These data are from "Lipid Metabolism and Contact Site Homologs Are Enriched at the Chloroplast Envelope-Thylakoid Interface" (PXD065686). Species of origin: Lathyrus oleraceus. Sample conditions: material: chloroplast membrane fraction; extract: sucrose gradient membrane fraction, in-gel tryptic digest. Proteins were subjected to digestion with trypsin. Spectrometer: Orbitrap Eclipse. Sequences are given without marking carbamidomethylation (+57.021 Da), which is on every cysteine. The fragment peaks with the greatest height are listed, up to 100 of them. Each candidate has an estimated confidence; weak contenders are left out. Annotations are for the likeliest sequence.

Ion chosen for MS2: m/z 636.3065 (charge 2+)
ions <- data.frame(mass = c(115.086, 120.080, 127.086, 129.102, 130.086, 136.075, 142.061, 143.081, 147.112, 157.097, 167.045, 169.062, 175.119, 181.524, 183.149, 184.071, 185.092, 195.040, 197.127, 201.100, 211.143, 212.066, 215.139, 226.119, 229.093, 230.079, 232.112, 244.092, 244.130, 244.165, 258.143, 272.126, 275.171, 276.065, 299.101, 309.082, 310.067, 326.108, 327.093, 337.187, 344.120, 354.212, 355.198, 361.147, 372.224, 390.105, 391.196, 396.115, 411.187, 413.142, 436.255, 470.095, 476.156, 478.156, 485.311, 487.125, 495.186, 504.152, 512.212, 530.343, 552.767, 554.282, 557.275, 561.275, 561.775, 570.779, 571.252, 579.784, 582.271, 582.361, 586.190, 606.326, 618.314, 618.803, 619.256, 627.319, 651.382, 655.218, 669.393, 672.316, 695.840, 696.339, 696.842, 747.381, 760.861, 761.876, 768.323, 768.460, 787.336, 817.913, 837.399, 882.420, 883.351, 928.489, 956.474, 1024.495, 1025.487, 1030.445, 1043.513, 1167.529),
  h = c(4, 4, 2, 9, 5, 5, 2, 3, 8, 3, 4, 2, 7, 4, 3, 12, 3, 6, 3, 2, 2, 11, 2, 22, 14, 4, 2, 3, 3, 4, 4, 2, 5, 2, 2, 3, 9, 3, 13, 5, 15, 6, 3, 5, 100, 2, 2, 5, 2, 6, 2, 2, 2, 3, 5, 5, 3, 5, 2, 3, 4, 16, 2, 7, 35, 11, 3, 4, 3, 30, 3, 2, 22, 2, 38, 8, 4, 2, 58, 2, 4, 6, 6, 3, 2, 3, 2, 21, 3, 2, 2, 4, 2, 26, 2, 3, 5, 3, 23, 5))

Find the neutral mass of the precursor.
Result 1270.598 Da; calc: (m/z − 1.00728) × 2.

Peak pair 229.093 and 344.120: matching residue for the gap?
The step is 115.027; aspartate (D) has residue mass 115.027 and matches it.

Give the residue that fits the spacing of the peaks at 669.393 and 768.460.
The gap is 99.067, which matches valine (V), residue mass 99.068.

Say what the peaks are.
147.112 y1 +K, 275.171 y2 +Q, 372.224 y3 +P, 485.311 y4 +L, 582.361 y5 +P, 669.393 y6 +S, 768.460 y7 +V, 928.489 y8 +C, 1043.513 y9 +D, 229.093 b2 +NN, 344.120 b3 +D, 504.152 b4 +C, 129.102 y1-18, 130.086 y1-17, 258.143 y2-17, 354.212 y3-18, 355.198 y3-17, 651.382 y6-18, 212.066 b2-17, 326.108 b3-18, 327.093 b3-17, 487.125 b4-17, 586.190 b5-17, 201.100 a2, 476.156 a4, 157.097 internal-SP-28, 183.149 internal-PL-28, 185.092 internal-SP, 211.143 internal-PL, 226.119 internal-PQ, 230.079 internal-ND, 276.065 internal-DC, 390.105 internal-NDC, 436.255 internal-PLPQ

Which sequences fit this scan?
NNDCVSPLPQK [0.99]

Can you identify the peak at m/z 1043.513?
m/z 1043.513 represents y9, namely the last 9 residues (DCVSPLPQK), charge 1+.

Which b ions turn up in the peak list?
b2, b3 and b4.

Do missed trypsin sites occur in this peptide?
No, none.

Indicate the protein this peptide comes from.
Uncharacterized protein (KIW84_074511, A0A9D4VT16, Pisum sativum), residues 146 to 156 (other genes whose proteins hold it: 1).